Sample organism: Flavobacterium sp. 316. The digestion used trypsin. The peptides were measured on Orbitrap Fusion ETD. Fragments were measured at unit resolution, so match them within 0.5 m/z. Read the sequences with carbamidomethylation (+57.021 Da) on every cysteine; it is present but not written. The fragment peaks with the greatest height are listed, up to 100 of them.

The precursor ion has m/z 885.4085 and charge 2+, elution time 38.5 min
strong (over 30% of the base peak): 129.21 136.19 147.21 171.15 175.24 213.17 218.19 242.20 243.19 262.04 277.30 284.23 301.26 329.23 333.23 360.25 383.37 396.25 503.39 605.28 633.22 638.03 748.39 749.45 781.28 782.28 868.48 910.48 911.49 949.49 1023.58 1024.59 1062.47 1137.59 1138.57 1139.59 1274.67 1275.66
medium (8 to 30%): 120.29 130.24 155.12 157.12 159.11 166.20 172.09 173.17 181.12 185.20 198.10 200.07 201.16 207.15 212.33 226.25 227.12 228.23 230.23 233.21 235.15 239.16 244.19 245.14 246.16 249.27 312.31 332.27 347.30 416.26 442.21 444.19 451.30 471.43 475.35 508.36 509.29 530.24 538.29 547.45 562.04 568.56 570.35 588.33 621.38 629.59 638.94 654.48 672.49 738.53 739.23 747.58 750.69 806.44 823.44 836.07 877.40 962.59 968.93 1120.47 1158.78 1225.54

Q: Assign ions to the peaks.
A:
  175.24 y1 +R
  451.30 y3 +IY
  508.36 y4 +G
  621.38 y5 +I
  910.48 y7 +EC
  1023.58 y8 +I
  1137.59 y9 +N
  1274.67 y10 +H
  638.03 y10 2+
  262.04 b2 +TC
  333.23 b3 +A
  633.22 b5 +YH
  157.12 y1-H2O
  605.28 a5
  136.19 imm. Y
  1024.59 y8 M+1
  1138.57 y9 M+1

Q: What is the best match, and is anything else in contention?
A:
- TCAYHNIECIGIYR (99%)

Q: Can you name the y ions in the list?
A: y1, y3, y4, y5, y7, y8, y9 and y10.

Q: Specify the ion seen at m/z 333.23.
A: m/z 333.23, ion b3, the first 3 residues (TCA), charge 1+.

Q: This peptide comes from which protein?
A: ATP-dependent 6-phosphofructokinase (pfkA, A0A1G5HEW4, Flavobacterium anhuiense), residues 30 to 43.

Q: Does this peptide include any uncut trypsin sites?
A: None were missed.